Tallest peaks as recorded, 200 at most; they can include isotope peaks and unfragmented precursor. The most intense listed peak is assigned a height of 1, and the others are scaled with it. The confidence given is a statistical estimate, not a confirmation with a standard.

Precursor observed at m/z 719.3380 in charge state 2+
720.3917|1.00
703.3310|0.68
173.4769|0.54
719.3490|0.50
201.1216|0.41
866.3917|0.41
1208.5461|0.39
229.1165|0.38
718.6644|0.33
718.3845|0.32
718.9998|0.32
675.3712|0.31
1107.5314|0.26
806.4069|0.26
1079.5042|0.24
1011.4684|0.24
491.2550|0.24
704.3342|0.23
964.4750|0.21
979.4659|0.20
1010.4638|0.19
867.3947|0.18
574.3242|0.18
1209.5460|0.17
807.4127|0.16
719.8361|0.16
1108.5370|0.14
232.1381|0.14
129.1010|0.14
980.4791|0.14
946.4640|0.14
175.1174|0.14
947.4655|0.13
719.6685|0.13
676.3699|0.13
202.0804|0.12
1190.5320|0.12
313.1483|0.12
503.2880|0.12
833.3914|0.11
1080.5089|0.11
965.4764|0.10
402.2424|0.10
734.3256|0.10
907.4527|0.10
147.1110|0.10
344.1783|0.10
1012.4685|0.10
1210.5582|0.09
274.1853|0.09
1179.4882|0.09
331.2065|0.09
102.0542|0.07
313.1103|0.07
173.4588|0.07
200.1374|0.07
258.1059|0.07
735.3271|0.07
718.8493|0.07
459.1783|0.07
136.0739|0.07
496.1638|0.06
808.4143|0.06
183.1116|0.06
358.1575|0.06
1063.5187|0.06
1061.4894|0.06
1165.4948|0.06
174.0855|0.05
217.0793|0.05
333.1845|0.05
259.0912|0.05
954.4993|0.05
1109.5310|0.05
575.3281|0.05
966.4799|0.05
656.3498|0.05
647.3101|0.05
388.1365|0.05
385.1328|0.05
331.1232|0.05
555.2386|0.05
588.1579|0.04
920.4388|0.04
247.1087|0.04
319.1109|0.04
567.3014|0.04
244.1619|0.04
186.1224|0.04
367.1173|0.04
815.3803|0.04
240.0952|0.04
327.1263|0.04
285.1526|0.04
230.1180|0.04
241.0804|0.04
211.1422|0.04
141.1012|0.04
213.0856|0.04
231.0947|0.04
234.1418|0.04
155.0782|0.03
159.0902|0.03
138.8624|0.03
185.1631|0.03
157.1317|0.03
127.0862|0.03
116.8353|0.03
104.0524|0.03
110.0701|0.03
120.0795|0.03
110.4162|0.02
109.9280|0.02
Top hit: NSEGALYPDGTTGR - 90%
Mods: none | Formula: C59H92N18O24 | Calculated monoisotopic mass: 1436.6532 Da | Error: +5.7 ppm | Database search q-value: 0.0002 | Stretches of unproven order: N1-S2, G4-A5, P8-D9, G10-T11
Assigned peaks: 102.05 immonium E, 136.07 immonium Y, 174.09 a2, 175.12 y1, 202.08 b2, 232.14 y2, 240.10 EGA-H2O internal, 258.11 EGA internal, 313.11 b3-H2O, 331.12 b3, 333.18 y3, 459.18 b5, 491.26 y5, 555.24 b6-NH3, 703.33 y7, 704.33 y7 13C, 866.39 y8, 867.39 y8 13C, 979.47 y9, 1107.53 y11, 1108.54 y11 13C, 1109.53 y11 13C2
Likely also present: VEEDGTMTATAVGR (2+, m/z 718.84): 229.12 b2, 331.21 y3, 358.16 b3, 402.24 y4, 503.29 y5, 574.32 y6, 675.37 y7, 806.41 y8, 907.45 y9, 964.48 y10, 1079.50 y11, 1208.55 y12

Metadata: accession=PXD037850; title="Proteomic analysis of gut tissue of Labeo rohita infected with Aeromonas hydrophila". Species of origin: Labeo rohita. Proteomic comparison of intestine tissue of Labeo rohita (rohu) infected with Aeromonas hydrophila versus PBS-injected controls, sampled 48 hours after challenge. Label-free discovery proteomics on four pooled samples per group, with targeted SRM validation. Sample conditions: material: intestine tissue; treatment: vehicle (PBS injection); time: 48 hours post infection. Digestion protease: trypsin. Recorded with HCD fragmentation (instrument: Orbitrap Fusion).